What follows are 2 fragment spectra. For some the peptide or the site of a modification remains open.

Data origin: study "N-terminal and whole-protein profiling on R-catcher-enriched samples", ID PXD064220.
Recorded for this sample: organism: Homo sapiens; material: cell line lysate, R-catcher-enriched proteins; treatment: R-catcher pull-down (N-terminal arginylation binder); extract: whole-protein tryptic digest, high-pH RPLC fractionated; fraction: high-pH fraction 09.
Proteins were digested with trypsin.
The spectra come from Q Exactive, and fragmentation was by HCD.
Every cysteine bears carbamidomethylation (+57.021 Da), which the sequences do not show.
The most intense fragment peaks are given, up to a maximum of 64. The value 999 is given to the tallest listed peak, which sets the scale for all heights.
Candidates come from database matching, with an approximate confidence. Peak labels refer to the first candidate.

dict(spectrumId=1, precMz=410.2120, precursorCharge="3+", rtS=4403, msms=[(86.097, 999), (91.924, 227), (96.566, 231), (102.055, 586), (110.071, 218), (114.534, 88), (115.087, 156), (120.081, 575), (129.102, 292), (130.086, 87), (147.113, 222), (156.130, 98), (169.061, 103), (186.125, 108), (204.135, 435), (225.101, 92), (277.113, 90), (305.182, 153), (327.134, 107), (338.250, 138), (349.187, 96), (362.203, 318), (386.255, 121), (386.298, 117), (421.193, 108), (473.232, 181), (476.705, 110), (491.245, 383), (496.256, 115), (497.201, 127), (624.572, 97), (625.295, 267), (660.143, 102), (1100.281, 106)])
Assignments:
86.097  L/I immonium
102.055  E immonium
120.081  F immonium
129.102  y1-H2O
130.086  y1-NH3
147.113  y1
186.125  y2-H2O
204.135  y2
305.182  y3
349.187  b3
362.203  y4
473.232  y5-H2O
491.245  y5
496.256  b4
497.201  int YGFE
625.295  b5
Top hit: KYGFEIEGTGK
ID confidence: 0.99
Other candidates: nothing close

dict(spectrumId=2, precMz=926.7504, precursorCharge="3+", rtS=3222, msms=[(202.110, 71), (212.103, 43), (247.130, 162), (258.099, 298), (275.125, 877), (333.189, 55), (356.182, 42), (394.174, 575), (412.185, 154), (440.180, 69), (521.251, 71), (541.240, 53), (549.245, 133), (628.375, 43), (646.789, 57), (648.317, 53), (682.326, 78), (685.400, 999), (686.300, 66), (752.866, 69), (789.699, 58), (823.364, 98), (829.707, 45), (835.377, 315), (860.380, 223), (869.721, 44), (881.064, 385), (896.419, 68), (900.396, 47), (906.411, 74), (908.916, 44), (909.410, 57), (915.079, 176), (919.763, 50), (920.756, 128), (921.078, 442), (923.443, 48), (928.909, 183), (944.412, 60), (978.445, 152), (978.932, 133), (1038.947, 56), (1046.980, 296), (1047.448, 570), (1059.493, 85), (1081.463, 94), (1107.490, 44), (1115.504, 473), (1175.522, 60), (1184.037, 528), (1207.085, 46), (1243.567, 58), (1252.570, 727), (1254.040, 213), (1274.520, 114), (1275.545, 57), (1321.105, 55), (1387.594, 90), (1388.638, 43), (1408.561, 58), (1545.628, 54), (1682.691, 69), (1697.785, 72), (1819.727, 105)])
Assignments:
202.110  y3++
275.125  b4++
412.185  b6++
521.251  a4
549.245  b4
686.300  b5
823.364  b6
900.396  y15++
920.756  precursor-H2O+++
921.078  precursor-NH3+++
928.909  y16++
978.445  y17++
1046.980  y18++
1115.504  y19++
1254.040  b21++
Top hit: KYCPHHVGHYLGM(ox)DVHDTPDMPR
ID confidence: 0.65
Other candidates: KYCPHHVGHYLGMDVHDTPDM(ox)PR 0.20; something unlisted 0.15
Localization is not certain.